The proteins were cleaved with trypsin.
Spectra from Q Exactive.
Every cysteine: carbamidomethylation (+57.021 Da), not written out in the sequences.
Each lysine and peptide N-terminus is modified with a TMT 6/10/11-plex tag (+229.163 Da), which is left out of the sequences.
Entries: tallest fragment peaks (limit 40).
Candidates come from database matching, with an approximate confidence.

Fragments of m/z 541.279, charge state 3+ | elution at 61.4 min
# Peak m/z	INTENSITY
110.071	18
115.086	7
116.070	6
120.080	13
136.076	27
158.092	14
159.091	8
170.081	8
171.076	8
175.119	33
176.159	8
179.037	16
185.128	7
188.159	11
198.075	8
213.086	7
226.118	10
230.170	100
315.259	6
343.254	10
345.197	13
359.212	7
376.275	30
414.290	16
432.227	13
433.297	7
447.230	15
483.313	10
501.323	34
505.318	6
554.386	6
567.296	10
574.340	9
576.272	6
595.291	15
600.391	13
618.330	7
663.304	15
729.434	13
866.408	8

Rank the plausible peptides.
  IASVETESEGSQR 99%

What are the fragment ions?
158.092 -> y1-NH3, 175.119 -> y1, 230.170 -> intact tag, 315.259 -> a1, 343.254 -> b1, 414.290 -> b2, 447.230 -> y4, 483.313 -> b3-H2O, 501.323 -> b3, 576.272 -> y5, 600.391 -> b4, 663.304 -> y6, 729.434 -> b5

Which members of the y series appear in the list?
y1, y4, y5 and y6.